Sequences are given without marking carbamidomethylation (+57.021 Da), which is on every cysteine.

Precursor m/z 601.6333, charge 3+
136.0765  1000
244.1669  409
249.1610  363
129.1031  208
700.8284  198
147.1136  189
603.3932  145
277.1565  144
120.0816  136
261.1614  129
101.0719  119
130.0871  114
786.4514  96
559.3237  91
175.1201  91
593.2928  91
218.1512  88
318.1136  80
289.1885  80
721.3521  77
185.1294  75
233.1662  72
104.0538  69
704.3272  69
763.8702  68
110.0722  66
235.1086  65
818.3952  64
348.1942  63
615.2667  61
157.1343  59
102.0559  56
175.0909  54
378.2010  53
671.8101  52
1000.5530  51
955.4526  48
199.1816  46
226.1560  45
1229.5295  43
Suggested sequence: LYALICNHGDDLEAAK
Assignment confidence: 0.99
Chemical formula: C78H123N21O26S
Calculated monoisotopic mass: 1801.8669 Da
Bonds covered: 9 of 15
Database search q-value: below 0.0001
Species: Candida albicans
Residues the ladder does not order: L1-Y2, C6-N7, G9-E13
Annotated peaks: 147.1136 is y1; 218.1512 is y2; 289.1885 is y3; 818.3952 is y8; 955.4526 is y9; 1229.5295 is y11; 615.2667 is y11^2+; 671.8101 is y12^2+; 763.8702 is y14^2+; 277.1565 is b2; 348.1942 is b3; 129.1031 is y1-18; 130.0871 is y1-17; 249.1610 is a2; 157.1343 is int(AL-28); 185.1294 is int(AL); 235.1086 is int(YA); 102.0559 is imm(E); 110.0722 is imm(H); 136.0765 is imm(Y)

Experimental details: Source species: Candida albicans. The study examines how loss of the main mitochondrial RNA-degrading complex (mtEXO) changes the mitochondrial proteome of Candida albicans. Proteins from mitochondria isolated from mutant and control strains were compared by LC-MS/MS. Conditions of this sample: material: isolated mitochondria; extract: FASP trypsin digest. The protease used was trypsin. Instrument: LTQ Orbitrap Elite; fragmentation: HCD.